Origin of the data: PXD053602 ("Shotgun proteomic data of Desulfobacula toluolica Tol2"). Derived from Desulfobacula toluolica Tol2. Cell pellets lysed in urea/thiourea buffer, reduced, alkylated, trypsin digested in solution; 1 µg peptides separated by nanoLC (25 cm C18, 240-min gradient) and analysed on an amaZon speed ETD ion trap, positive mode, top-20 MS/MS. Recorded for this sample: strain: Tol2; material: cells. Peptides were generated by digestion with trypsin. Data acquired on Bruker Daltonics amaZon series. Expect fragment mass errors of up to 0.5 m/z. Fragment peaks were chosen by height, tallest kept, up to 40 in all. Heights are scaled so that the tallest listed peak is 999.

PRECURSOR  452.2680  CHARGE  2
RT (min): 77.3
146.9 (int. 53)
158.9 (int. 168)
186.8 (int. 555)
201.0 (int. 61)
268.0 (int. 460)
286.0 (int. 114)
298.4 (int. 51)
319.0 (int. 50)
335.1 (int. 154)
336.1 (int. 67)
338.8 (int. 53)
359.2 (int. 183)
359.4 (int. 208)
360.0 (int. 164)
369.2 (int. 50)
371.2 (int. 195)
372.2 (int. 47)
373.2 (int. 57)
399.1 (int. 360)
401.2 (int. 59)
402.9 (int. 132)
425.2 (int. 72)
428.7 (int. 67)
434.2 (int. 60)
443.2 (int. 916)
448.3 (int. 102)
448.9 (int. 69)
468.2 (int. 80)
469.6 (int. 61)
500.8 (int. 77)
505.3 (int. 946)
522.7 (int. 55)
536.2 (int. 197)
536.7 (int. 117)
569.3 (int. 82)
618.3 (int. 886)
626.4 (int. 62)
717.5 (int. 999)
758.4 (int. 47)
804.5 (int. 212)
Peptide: VSVIGLGMK
Match probability: 0.99
Mods: none | Formula: C40H74N10O11S | Monoisotopic mass: 902.5259 Da | Error: -4.9 ppm | Intensity explained: 76% | Backbone bonds with an ion: 7 of 8 | Protein: Aspartokinase (lysC, K0NE40) | Position in protein: 343-351
Marked peaks:
146.9 (int. 53) "?"
158.9 (int. 168) "?"
186.8 (int. 555) "b2"
201.0 (int. 61) "?"
268.0 (int. 460) "b3-H2O"
286.0 (int. 114) "b3"
298.4 (int. 51) "?"
319.0 (int. 50) "?"
335.1 (int. 154) "y3"
336.1 (int. 67) "?"
338.8 (int. 53) "?"
359.2 (int. 183) "?"
359.4 (int. 208) "y7^2+"
360.0 (int. 164) "?"
369.2 (int. 50) "?"
371.2 (int. 195) "a4"
372.2 (int. 47) "?"
373.2 (int. 57) "?"
399.1 (int. 360) "b4"
401.2 (int. 59) "?"
402.9 (int. 132) "y8^2+"
425.2 (int. 72) "?"
428.7 (int. 67) "?"
434.2 (int. 60) "?"
443.2 (int. 916) "prec-H2O^2+"
448.3 (int. 102) "y4"
448.9 (int. 69) "?"
468.2 (int. 80) "?"
469.6 (int. 61) "?"
500.8 (int. 77) "?"
505.3 (int. 946) "y5"
522.7 (int. 55) "?"
536.2 (int. 197) "?"
536.7 (int. 117) "?"
569.3 (int. 82) "b6"
618.3 (int. 886) "y6"
626.4 (int. 62) "b7"
717.5 (int. 999) "y7"
758.4 (int. 47) "?"
804.5 (int. 212) "y8"